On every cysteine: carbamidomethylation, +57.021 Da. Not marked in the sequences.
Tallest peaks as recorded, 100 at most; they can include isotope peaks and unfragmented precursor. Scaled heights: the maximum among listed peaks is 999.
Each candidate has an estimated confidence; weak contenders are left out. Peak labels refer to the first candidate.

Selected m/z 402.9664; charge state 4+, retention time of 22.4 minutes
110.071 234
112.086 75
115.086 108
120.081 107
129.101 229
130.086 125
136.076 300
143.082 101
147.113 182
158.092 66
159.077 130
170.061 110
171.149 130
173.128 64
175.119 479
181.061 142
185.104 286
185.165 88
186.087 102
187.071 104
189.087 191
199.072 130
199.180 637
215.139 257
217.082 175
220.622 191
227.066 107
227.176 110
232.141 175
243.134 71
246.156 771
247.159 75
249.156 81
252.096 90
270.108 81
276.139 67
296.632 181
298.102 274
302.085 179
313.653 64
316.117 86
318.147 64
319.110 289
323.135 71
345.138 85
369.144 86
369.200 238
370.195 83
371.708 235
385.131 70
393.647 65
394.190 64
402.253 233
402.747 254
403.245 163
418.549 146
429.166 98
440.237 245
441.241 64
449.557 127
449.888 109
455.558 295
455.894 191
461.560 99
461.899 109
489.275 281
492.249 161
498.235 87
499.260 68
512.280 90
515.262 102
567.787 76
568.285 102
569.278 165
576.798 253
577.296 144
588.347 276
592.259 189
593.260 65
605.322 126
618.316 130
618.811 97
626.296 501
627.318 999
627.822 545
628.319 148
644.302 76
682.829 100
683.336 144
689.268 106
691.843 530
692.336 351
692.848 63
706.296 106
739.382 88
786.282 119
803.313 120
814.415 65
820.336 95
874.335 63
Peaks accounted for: y1 +R (175.12); y2 +G (232.14); y3 +H (369.20); y3^2 (185.10); y4 +A (440.24); y4^2 (220.62); y5 +E (569.28); y6 +G (626.30); y6^2 (313.65); y7 +L (739.38); y7^2 (370.20); y9^2 +RQ (512.28); y10^2 +E (576.80); y11^2 +T (627.32); y11^3 (418.55); y12^2 +E (691.84); y12^3 (461.56); y13^3 +L (499.26); b2 +LL (227.18); b6^2 (371.71); y1-17 (158.09); y5-18^2 (276.14); y10-18^2 (567.79); y10-17^2 (568.29); y11-18^2 (618.32); y12-18^2 (682.83); y12-17^2 (683.34); a2 (199.18); int GE-28 (159.08); int GE (187.07); int LE-28 (215.14); int LE (243.13); imm H (110.07); imm R-17 (112.09); y4+i (441.24); y10^2+i (577.30); y11^2+i (627.82); y11^2+2i (628.32)
ID: LLETERQLGEAHGR (99%)
PTMs: none
Chemical formula: C67H113N23O23
Precursor error: -0.9 ppm
Explained intensity: 47%
Bond coverage: 13 of 13
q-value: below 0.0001
Neutral mass: 1607.836 Da

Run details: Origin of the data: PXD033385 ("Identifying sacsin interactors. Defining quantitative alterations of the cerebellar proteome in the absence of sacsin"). Species listed for the study: Homo sapiens and Mus musculus. Conditions of this sample: strain: C57BL/6; material: cerebellum; genotype: wild type; extract: whole tissue lysate (8 M urea); method: Orbitrap Exploris 480. Digestion was done with trypsin. The fragments were produced by HCD.